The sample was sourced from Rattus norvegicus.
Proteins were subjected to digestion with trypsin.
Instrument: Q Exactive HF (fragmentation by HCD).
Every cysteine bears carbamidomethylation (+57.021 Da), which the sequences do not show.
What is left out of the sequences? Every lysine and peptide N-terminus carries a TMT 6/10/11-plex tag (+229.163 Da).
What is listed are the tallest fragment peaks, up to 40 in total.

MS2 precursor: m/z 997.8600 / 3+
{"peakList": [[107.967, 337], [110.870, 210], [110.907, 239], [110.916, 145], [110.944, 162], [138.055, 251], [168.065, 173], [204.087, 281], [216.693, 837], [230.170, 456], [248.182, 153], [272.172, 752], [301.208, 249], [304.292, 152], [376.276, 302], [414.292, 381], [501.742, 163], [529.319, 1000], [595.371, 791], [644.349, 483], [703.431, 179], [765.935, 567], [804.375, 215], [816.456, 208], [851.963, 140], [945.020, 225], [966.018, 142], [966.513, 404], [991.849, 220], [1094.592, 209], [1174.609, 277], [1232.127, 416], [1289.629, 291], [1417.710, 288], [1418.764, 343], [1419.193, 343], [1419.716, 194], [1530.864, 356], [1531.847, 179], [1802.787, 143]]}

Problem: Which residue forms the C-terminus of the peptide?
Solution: That is lysine (K).

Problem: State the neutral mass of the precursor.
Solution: By the relation M = (m/z − 1.00728) × 3, M is 2990.558 Da.

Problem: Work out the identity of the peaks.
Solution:
- y1, 376.276
- y4, 703.431
- y6++, 595.371
- y9, 1530.864
- y9++, 765.935
- y10++, 816.456
- y11++, 851.963
- y16++, 1094.592
- y17++, 1174.609
- y18++, 1232.127
- b1, 301.208
- b2, 414.292
- b3, 529.319
- b4, 644.349
- b5, 804.375
- b10, 1289.629
- precursor-H2O+++, 991.849
- tag ion, 230.170

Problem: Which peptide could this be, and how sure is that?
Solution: AIN(+0.98)DCPTSSLATPEDKEQAQK (0.99)